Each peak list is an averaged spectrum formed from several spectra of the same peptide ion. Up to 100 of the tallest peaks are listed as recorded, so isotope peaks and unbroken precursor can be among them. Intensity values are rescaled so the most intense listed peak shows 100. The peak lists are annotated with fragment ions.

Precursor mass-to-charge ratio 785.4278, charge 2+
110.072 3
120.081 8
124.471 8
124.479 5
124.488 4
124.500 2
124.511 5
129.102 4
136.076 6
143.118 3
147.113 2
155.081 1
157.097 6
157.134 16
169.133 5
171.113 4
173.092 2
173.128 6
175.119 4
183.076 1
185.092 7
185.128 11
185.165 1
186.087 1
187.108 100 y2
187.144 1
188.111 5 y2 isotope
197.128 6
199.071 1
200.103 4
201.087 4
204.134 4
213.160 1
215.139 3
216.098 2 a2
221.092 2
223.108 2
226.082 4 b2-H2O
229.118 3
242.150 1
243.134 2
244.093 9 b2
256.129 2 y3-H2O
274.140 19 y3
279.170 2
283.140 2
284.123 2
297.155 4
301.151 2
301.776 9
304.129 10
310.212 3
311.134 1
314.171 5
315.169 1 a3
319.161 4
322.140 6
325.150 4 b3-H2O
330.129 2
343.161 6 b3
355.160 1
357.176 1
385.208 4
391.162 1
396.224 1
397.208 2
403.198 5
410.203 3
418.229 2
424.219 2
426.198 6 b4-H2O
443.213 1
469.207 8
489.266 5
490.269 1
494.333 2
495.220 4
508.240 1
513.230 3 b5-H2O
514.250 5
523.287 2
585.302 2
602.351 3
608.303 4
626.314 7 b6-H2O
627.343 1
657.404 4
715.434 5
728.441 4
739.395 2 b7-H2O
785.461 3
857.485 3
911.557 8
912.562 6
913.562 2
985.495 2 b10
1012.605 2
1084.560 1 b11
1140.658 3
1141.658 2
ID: ENVTSIIGNGVVLSPA, probability 90%
Backbone bonds with an ion: 6 of 15 | Source protein: Adenylosuccinate synthetase (purA, P0A7D4) | Protein's organism: Escherichia coli | Order not fixed by the main ion series: E1-N2, T4-G10, V12-L13, P15-A16

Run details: The sample derives from Escherichia coli. Fragmentation | HCD.